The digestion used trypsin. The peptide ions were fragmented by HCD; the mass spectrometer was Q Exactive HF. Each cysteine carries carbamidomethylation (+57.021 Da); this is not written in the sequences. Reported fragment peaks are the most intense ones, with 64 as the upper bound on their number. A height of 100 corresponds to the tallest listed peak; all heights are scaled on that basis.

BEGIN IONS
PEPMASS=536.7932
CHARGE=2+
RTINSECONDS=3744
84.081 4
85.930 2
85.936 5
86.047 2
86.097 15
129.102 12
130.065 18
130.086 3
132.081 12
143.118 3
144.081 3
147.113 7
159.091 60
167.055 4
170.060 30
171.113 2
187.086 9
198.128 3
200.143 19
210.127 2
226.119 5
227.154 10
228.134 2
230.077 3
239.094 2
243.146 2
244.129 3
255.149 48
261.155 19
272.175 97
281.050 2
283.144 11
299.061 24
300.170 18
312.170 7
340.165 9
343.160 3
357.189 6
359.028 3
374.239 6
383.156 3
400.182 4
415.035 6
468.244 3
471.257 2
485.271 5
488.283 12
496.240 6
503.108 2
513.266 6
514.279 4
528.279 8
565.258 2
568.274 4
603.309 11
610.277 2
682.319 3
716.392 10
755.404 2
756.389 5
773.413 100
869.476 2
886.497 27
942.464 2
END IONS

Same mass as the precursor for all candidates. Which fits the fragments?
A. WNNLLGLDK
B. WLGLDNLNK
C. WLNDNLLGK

Option B, WLGLDNLNK.

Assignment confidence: high
Marked peaks:
* 84.081 = Imm-K-NH3
* 86.097 = Imm-L/I
* 129.102 = y(1)-H2O
* 130.086 = y(1)-NH3
* 143.118 = internal LG-CO
* 147.113 = y(1)
* 159.091 = Imm-W
* 171.113 = internal LG
* 228.134 = internal NL
* 230.077 = internal DN
* 243.146 = y(2)-H2O
* 244.129 = y(2)-NH3
* 261.155 = y(2)
* 272.175 = a(2)
* 300.170 = b(2)
* 343.160 = internal LDN
* 357.189 = b(3)
* 374.239 = y(3)
* 400.182 = internal GLDN
* 471.257 = y(4)-NH3
* 488.283 = y(4)
* 528.279 = prec-NH3++
* 603.309 = y(5)
* 682.319 = b(6)-NH3
* 716.392 = y(6)
* 755.404 = y(7)-H2O
* 756.389 = y(7)-NH3
* 773.413 = y(7)
* 869.476 = y(8)-NH3
* 886.497 = y(8)